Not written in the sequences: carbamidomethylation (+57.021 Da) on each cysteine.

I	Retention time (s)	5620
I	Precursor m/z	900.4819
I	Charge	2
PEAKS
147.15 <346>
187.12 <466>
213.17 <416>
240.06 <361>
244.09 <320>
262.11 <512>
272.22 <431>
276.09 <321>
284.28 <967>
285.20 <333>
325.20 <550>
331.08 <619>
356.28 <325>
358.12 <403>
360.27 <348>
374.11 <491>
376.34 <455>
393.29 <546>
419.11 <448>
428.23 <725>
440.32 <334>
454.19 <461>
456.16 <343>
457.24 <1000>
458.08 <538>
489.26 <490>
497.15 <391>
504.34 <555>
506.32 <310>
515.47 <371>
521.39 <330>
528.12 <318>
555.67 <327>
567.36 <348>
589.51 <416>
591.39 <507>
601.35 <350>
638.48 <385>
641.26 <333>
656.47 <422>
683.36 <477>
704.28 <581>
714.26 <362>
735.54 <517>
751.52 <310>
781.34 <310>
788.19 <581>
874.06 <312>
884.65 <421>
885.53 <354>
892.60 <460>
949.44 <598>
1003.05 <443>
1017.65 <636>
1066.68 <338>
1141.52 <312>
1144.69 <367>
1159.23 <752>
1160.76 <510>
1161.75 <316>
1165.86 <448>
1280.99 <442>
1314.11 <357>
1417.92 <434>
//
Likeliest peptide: LVAVGN(deam)TFVYPIAGYSK, fairly confident, 95%
Elemental formula: C86H130N18O24
Precursor error: -0.7 ppm
Precursor neutral mass: 1798.949 Da
Fragment ions: y1+ (147.15), b2+ (213.17), b3+ (284.28), b5+ (440.32), y4+ (454.19), y6+ (638.48), b7+ (656.47), y7+ (735.54), y10+ (1144.69), y13+ (1417.92)

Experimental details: The proteins had been digested by trypsin. Fragmentation | HCD. Fragment tolerance: 0.5 m/z.